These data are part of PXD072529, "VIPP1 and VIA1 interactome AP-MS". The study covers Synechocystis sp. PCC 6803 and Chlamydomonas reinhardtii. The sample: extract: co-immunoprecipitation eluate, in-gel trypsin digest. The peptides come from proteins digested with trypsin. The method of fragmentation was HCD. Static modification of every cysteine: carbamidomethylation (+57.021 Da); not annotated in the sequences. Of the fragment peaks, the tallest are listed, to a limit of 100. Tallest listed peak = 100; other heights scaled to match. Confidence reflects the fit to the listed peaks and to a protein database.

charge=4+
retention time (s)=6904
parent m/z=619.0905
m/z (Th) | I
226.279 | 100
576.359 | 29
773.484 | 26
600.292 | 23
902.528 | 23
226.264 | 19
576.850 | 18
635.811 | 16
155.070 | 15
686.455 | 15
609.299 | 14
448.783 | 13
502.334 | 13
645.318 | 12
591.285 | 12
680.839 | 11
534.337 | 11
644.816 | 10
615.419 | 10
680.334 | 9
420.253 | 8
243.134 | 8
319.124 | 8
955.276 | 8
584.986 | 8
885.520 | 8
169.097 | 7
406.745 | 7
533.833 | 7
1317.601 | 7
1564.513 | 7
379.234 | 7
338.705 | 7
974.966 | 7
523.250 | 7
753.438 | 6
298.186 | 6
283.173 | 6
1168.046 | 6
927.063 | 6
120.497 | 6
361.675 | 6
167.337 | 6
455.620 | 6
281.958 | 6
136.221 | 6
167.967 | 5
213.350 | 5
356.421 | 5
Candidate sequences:
1. APAPAQHEAAATTAAVIESALTLIR - 0.90
Modified residues: none | Elemental formula: C108H181N31O35 | Precursor error: -0.3 ppm | Matched intensity: 32% | Backbone bonds with an ion: 9 of 24 | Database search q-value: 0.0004 | Stretches of unproven order: A1-P2, A3-T13, V16-I17, T22-R25
Annotation: b2 = 169.097; y4 = 502.334; b13-18^2 = 600.292; b13^2 = 609.299; y5 = 615.419; b14-18^2 = 635.811; b14^2 = 644.816; b14^2 isotope = 645.318; b15^2 = 680.334; b15^2 isotope = 680.839; y6 = 686.455; y7 = 773.484; y8 = 902.528